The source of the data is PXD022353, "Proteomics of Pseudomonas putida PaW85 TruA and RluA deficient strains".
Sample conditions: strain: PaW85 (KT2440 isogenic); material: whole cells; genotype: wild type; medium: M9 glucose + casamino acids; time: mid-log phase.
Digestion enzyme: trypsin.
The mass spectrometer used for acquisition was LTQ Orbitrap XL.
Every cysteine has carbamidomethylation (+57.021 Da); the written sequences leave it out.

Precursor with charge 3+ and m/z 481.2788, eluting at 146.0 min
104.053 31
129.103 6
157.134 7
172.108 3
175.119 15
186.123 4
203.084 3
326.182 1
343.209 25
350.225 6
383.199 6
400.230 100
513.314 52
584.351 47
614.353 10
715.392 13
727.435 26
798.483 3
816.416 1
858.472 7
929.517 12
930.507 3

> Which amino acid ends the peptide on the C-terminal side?
It is arginine (R).

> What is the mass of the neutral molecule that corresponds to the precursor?
1440.815 Da, from (m/z − 1.00728) × 3.

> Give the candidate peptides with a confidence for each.
  IGKLDSLMAIGPAR, firm, 99%

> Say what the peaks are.
y4 400.230
y5 513.314
y6 584.351
imm(M) 104.053
b7 727.435
y3 343.209
y1 175.119
y7 715.392
b9 929.517
b6 614.353
b8 858.472
GK internal 186.123
y3^2 172.108
MA internal 203.084
y3-17 326.182

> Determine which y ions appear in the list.
y1, y3, y4, y5, y6 and y7.

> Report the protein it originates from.
Response regulator (PP_5324, Q88C59), residues 126 to 139.

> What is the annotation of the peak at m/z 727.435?
You are looking at b7 at m/z 727.435, which corresponds to the first 7 residues (IGKLDSL), charge 1+.

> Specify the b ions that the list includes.
b6, b7, b8 and b9.